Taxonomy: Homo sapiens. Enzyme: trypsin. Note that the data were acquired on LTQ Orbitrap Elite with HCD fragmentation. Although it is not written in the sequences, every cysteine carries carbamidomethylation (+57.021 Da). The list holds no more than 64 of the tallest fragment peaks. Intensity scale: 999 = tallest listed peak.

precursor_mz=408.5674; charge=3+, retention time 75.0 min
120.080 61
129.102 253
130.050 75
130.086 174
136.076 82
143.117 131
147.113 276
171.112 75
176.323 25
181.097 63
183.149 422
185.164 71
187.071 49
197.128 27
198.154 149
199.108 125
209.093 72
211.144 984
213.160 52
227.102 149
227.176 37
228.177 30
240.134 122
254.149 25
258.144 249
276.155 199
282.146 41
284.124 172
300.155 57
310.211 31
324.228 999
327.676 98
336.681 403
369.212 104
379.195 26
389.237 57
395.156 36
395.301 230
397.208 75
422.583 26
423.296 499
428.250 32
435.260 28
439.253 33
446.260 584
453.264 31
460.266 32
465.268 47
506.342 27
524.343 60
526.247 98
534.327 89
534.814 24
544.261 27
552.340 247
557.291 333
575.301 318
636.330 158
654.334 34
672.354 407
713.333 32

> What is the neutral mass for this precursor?
1222.680 Da = 3 × (m/z − 1.00728).

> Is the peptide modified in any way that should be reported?
Modifications to report: none.

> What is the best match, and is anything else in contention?
PLLVEPEGLEK
Confidence: 99%
Close rivals: -

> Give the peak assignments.
129.102	y1-H2O+
130.086	y1-NH3+
143.117	GL-CO internal
147.113	y1+
171.112	GL internal
183.149	a2+
185.164	LV-CO internal
187.071	EG internal
199.108	EP-CO internal
209.093	EP-H2O internal
211.144	b2+
213.160	LV internal
227.102	EP internal
227.176	LL internal
258.144	y2-H2O+
276.155	y2+
282.146	EGL-H2O internal
284.124	PEG internal
300.155	EGL internal
324.228	b3+
327.676	y6-H2O++
336.681	y6++
389.237	y3+
395.301	a4+
397.208	PEGL internal
423.296	b4+
428.250	y4-H2O+
439.253	LVEP internal
446.260	y4+
524.343	a5+
526.247	PEGLE internal
534.327	b5-H2O+
552.340	b5+
557.291	y5-H2O+
575.301	y5+
672.354	y6+